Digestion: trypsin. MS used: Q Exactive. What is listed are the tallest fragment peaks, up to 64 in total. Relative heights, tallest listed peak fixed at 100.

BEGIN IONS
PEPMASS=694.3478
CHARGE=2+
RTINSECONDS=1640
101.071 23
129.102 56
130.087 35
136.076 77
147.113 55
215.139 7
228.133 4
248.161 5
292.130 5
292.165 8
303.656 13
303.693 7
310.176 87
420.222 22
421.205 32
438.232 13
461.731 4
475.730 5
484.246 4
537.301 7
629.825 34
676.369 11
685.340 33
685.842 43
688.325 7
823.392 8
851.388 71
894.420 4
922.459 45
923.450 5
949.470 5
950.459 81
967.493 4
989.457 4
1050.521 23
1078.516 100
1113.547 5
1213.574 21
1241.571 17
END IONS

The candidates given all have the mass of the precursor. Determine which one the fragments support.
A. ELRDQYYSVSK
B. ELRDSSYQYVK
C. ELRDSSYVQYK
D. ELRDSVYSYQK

Option C: ELRDSSYVQYK. Looking at matched b and y ions, we get 4 for A, 7 for B, 12 for C and 8 for D.

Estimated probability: 99%
Assignments: 101.071 [Q immonium] | 129.102 [y1-H2O] | 130.087 [y1-NH3] | 136.076 [Y immonium] | 147.113 [y1] | 215.139 [a2] | 228.133 [internal VQ] | 292.130 [internal QY] | 292.165 [y2-H2O] | 310.176 [y2] | 420.222 [y3-H2O] | 421.205 [y3-NH3] | 438.232 [y3] | 475.730 [b8++] | 537.301 [y4] | 629.825 [y10++] | 685.340 [p-H2O++] | 685.842 [p-H2O++ M+1] | 688.325 [b6] | 823.392 [a7] | 851.388 [b7] | 922.459 [a8] | 950.459 [b8] | 989.457 [y8] | 1050.521 [a9] | 1078.516 [b9] | 1241.571 [b10]